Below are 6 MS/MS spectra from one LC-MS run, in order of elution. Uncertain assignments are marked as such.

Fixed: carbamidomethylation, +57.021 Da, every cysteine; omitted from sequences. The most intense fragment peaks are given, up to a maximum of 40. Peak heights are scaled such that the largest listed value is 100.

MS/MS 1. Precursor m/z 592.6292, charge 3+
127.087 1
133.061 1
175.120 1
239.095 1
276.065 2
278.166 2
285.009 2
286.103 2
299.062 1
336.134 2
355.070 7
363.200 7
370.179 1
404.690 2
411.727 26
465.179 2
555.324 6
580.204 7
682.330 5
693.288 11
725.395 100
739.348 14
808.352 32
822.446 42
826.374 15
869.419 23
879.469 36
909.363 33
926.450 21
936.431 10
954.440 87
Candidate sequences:
#1 RGPNGEAGSAGPP(ox)GPP(ox)GLR (0.35)
#2 something else (0.65)
Peaks accounted for: 175.12 y1 | 278.17 y5^2 | 363.20 y7^2 | 370.18 b8^2 | 404.69 b9-18^2 | 411.73 y8^2 | 555.32 y5 | 682.33 b7 | 725.40 y7 | 739.35 b8 | 822.45 y8 | 826.37 b9 | 879.47 y9 | 926.45 a11 | 936.43 b11-18 | 954.44 b11

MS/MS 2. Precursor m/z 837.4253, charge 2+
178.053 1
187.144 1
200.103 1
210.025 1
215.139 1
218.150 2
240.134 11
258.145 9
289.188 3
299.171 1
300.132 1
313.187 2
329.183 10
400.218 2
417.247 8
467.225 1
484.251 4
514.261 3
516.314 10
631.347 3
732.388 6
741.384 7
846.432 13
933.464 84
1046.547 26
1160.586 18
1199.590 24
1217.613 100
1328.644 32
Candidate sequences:
#1 (carb)-TIAQGNLSNTDVQAAK (0.85)
#2 something else (0.15)
Peaks accounted for: 200.10 internal AQ | 218.15 y2 | 240.13 b2-18 | 258.15 b2 | 289.19 y3 | 299.17 internal VQA | 300.13 internal QGN | 313.19 internal IAQ | 329.18 b3 | 400.22 y4-17 | 417.25 y4 | 514.26 b5 | 516.31 y5 | 631.35 y6 | 732.39 y7 | 741.38 b7 | 846.43 y8 | 933.46 y9 | 1046.55 y10 | 1160.59 y11 | 1199.59 y12-18 | 1217.61 y12 | 1328.64 y13-17

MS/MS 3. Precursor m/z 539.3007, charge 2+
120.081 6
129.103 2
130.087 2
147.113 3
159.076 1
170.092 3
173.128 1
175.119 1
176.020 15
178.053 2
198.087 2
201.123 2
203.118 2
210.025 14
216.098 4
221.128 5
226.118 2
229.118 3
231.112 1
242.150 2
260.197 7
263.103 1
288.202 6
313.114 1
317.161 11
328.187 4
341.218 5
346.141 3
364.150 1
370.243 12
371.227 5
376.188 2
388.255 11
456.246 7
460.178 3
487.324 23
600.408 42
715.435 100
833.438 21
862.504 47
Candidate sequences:
#1 GGTFDLVQLK (0.99)
Peaks accounted for: 120.08 immonium F | 129.10 y1-18 | 130.09 y1-17 | 147.11 y1 | 159.08 internal GT | 198.09 b3-18 | 201.12 internal DL-28 | 216.10 b3 | 229.12 internal DL | 242.15 internal QL | 260.20 y2 | 263.10 internal FD | 328.19 internal DLV | 341.22 internal LVQ | 346.14 internal TFD-18 | 364.15 internal TFD | 370.24 y3-18 | 371.23 y3-17 | 376.19 internal FDL | 388.26 y3 | 456.25 internal DLVQ | 460.18 b5-18 | 487.32 y4 | 600.41 y5 | 715.44 y6 | 862.50 y7

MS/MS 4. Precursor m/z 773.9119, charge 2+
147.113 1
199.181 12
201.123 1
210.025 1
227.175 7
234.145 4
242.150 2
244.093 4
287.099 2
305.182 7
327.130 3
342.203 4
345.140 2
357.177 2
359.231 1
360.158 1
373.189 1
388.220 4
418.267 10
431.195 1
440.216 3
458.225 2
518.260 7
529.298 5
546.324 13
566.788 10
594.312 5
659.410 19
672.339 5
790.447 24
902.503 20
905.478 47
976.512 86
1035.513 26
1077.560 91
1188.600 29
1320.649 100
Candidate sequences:
#1 ILN(deam)QTADMLQLASK (0.90)
Peaks accounted for: 147.11 y1 | 199.18 a2 | 227.18 b2 | 234.15 y2 | 242.15 internal LQ | 244.09 internal N(deam)Q | 305.18 y3 | 327.13 internal N(deam)QT-18 | 342.20 b3 | 345.14 internal N(deam)QT | 357.18 internal LN(deam)Q | 360.16 internal DML | 373.19 internal MLQ | 418.27 y4 | 431.20 internal ADML | 458.23 internal LN(deam)QT | 529.30 y5-17 | 546.32 y5 | 594.31 y11-18^2 | 659.41 y6 | 790.45 y7 | 905.48 y8 | 976.51 y9 | 1077.56 y10 | 1188.60 y11-17 | 1320.65 y12

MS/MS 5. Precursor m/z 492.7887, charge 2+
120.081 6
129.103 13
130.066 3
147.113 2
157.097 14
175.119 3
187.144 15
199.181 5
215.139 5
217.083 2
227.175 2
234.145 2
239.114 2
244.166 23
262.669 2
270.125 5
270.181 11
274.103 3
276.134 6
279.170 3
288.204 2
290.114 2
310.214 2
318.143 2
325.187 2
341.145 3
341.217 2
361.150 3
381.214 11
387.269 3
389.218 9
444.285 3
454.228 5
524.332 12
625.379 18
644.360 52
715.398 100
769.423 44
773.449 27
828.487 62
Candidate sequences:
#1 (carb)-LLAAEPLSK (0.85)
#2 something else (0.15)
Peaks accounted for: 129.10 a1 | 147.11 y1 | 157.10 b1 | 234.15 y2 | 270.18 b2 | 341.22 b3 | 444.29 y4 | 644.36 y6 | 715.40 y7 | 828.49 y8

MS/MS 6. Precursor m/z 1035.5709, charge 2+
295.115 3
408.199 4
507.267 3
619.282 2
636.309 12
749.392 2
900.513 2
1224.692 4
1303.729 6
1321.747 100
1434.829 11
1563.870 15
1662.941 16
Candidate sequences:
#1 (carb)-NHLVEIPPNLPSSLVELR (0.40)
#2 something else (0.60)
Peaks accounted for: 295.12 b2 | 408.20 b3 | 507.27 b4 | 619.28 b5-17 | 636.31 b5 | 749.39 b6 | 900.51 y8 | 1224.69 y11 | 1303.73 y12-18 | 1321.75 y12 | 1434.83 y13 | 1563.87 y14 | 1662.94 y15

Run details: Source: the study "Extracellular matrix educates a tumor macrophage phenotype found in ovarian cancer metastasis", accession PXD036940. The analysed material came from Homo sapiens. Experimental condition: clinical group: ovarian cancer metastasis; extract: ECM enrichment, urea solubilization, trypsin digest. Protease for the digest: trypsin. The mass spectrometer was Q Exactive.